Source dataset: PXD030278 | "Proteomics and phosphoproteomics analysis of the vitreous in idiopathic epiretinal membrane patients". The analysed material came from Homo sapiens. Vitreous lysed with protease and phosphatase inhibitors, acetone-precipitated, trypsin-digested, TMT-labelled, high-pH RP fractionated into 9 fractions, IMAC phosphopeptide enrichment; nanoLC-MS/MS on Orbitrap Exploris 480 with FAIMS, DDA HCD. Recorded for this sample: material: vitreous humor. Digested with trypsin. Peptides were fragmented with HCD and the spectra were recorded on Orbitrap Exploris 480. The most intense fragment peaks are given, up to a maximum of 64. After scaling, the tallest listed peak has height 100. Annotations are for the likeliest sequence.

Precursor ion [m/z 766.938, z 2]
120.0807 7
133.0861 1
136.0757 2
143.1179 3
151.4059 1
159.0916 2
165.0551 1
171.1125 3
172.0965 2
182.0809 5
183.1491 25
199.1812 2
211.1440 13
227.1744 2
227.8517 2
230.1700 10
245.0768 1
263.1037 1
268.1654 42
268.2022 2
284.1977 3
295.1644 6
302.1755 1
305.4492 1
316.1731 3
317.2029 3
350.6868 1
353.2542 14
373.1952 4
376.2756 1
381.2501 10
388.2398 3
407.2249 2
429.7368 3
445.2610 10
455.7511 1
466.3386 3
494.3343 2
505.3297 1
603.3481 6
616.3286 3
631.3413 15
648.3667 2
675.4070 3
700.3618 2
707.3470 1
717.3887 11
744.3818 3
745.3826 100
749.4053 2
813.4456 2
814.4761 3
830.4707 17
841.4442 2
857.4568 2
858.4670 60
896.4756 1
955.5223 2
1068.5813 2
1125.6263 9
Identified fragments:
376.2756 → y1 +K[TMT6plex]
675.4070 → y4 +PMA
317.2029 → b1 +[TMT6plex]-S
388.2398 → b2 +A
445.2610 → b3 +G
631.3413 → b4 +W
745.3826 → b5 +N
858.4670 → b6 +I
955.5223 → b7 +P
841.4442 → b6-NH3
603.3481 → a4
717.3887 → a5
830.4707 → a6
183.1491 → internal IP-CO
211.1440 → internal IP
159.0916 → immonium W
230.1700 → cleaved tag
Peptide call: [TMT6plex]-SAGWNIPMAK[TMT6plex] (99%)
PTMs: a TMT 6/10/11-plex tag on the N-terminus and a TMT 6/10/11-plex tag on K10
Calculated mass: 1531.8587 Da
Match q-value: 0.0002
Taxon: Bos taurus
Neutral mass: 1531.861 Da